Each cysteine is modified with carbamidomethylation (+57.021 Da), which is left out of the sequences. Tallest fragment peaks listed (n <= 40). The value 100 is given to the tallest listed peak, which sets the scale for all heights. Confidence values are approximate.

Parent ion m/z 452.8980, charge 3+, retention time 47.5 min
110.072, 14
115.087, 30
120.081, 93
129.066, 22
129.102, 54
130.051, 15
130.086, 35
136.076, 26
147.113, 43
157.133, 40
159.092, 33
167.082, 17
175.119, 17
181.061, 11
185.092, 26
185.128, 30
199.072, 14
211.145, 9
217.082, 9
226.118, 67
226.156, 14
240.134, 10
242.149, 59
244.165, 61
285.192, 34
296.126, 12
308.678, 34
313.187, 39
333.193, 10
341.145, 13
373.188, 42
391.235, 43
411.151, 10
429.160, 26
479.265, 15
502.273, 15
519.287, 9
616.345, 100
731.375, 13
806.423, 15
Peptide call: LAGAPSEDPQFPK [almost certain, 99%]
Modified residues: none | Precursor mass error: +0.0 ppm | Share of listed intensity explained: 82% | Backbone bonds with an ion: 9 of 12 | Source protein: Sulfhydryl oxidase 1 (QSOX1, O00391) | Location: 488-500 | Organism: Homo sapiens | Precursor neutral mass: 1355.672 Da | Stretches of unproven order: L1-A2, P5-E7
Assigned peaks:
ion	m/z
y5	616.345
immonium F	120.081
int PQ	226.118
y2	244.165
b3	242.149
y1-H2O	129.102
y1	147.113
y3	391.235
int PQF	373.188
a2	157.133
b4	313.187
y1-NH3	130.086
a4	285.192
y5^2	308.678
b2	185.128
int PS	185.092
int PSED	429.160
int AG	129.066
int PS-H2O	167.082
y4-NH3	502.273
b6-H2O	479.265
int SE-H2O	199.072
y2-H2O	226.156
y6	731.375
int DPQ	341.145
int SE	217.082
y4	519.287

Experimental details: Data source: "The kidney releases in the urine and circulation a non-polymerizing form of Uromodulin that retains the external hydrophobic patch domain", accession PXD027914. Species: Homo sapiens. The sample: material: urine; method: Orbitrap Exploris 480, FAIMS 3 compensation voltages, 180 min gradient. The protease here was trypsin. Fragmentation method: HCD.